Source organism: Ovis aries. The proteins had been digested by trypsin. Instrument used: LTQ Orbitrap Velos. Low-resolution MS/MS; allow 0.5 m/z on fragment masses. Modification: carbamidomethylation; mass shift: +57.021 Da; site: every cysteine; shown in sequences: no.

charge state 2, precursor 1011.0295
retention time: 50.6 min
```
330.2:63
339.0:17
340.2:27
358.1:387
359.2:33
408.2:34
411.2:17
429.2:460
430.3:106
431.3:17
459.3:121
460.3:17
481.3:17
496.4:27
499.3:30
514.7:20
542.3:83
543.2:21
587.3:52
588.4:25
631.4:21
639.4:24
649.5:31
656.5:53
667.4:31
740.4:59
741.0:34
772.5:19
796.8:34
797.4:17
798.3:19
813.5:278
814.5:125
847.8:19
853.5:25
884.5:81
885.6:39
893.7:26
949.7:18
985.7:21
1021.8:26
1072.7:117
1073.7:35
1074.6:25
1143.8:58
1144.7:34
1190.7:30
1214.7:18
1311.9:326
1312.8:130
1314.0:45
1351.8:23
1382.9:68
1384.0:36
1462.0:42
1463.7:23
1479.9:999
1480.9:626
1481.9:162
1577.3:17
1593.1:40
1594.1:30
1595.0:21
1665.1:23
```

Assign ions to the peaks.
330.2 a3
340.2 b3-H2O
358.1 b3
359.2 b3 13C
411.2 b4-H2O
429.2 b4
430.3 b4 13C
459.3 y5
460.3 y5 13C
542.3 b5
543.2 b5 13C
587.3 y6
588.4 y6 13C
639.4 b6
656.5 y14^2+
740.4 y16^2+
813.5 y8
814.5 y8 13C
884.5 y9
885.6 y9 13C
949.7 b10
985.7 y10
1072.7 y11
1073.7 y11 13C
1143.8 y12
1144.7 y12 13C
1190.7 b13-H2O
1311.9 y14
1312.8 y14 13C
1382.9 y15
1384.0 y15 13C
1462.0 y16-H2O
1479.9 y16
1480.9 y16 13C
1593.1 y17
1594.1 y17 13C

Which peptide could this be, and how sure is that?
[Acetyl]-SEVALPAPAASTAPEKPSAGK
Reliability: 0.99

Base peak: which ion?
Assignment for m/z 1479.9: y16, i.e. the last 16 residues (PAPAASTAPEKPSAGK), charge 1+.